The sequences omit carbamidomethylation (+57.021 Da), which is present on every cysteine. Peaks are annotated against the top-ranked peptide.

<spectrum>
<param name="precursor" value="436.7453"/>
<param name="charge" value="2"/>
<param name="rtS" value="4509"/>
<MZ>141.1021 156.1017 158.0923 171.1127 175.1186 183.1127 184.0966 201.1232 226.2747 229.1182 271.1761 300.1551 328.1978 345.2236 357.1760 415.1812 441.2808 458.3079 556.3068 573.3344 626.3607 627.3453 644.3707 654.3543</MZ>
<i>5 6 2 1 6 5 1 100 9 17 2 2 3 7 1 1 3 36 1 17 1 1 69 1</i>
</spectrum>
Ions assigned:
175.1186,y1+ +R
345.2236,y3+ +GL
458.3079,y4+ +L
573.3344,y5+ +D
644.3707,y6+ +A
229.1182,b2+ +DI
300.1551,b3+ +A
415.1812,b4+ +D
158.0923,y1-NH3+
271.1761,y2-NH3+
328.1978,y3-NH3+
441.2808,y4-NH3+
556.3068,y5-NH3+
626.3607,y6-H2O+
627.3453,y6-NH3+
201.1232,a2+
171.1127,internal LG
357.1760,internal ADLG
First choice: DIADLGLR (confidence 99%)
Formula: C37H65N11O13 | Error: -0.3 ppm | Protein: glutamate--tRNA ligase (CHLRE_11g467547v5, A8JF35) | Residues the ladder does not order: D1-I2, G6-L7

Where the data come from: Species listed for the study: Synechocystis sp. PCC 6803 and Chlamydomonas reinhardtii. Conditions of this sample: extract: co-immunoprecipitation eluate, in-gel trypsin digest. Cleaved with trypsin. The technique used to fragment the peptides was HCD.